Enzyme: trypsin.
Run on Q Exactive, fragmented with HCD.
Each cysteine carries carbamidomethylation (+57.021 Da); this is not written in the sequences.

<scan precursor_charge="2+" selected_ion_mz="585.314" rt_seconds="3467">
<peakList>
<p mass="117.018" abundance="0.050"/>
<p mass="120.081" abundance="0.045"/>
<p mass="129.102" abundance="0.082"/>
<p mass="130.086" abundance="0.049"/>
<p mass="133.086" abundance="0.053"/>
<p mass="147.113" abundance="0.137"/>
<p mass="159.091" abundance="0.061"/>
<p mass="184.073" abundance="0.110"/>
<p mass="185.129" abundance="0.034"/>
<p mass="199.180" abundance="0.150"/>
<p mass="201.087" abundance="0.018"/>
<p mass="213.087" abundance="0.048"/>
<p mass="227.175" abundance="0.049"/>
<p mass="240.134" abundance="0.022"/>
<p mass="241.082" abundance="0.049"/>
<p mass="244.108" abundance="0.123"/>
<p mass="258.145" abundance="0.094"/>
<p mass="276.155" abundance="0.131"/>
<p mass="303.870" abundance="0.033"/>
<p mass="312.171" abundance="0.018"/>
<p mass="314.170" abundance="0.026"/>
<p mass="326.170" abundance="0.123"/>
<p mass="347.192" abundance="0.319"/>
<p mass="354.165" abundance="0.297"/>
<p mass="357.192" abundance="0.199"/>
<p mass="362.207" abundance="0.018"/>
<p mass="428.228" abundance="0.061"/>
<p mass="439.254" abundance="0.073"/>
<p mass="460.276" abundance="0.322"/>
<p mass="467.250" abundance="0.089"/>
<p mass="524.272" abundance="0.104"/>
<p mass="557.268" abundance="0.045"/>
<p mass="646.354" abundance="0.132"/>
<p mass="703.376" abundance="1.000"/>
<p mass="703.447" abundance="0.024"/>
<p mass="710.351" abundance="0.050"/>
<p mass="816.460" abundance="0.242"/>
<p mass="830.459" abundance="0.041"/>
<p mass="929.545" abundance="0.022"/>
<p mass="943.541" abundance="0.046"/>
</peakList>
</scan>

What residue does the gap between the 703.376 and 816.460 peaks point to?
With a residue mass of 113.084, leucine or isoleucine (L/I) matches the gap of 113.084.

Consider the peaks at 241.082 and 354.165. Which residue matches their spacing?
The observed gap, 113.083, agrees with the residue mass of leucine or isoleucine (L/I), 113.084.

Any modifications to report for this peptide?
Yes, namely cyclisation to pyroglutamate on the N-terminus.

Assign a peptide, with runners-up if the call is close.
(-17.03)-QELLGWLAEK
Conf.: very strong, 99%

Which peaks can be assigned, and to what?
129.102,y1-18
130.086,y1-17
147.113,y1
159.091,Imm-W
185.129,int LA
199.180,int LL-28
201.087,int AE
213.087,a2
227.175,int LL
241.082,b2
244.108,int GW
258.145,y2-18
276.155,y2
314.170,int LAE
326.170,a3
347.192,y3
354.165,b3
357.192,int LGW
428.228,int GWLA
439.254,a4
460.276,y4
467.250,b4
524.272,b5
646.354,y5
703.376,y6
710.351,b6
816.460,y7
929.545,y8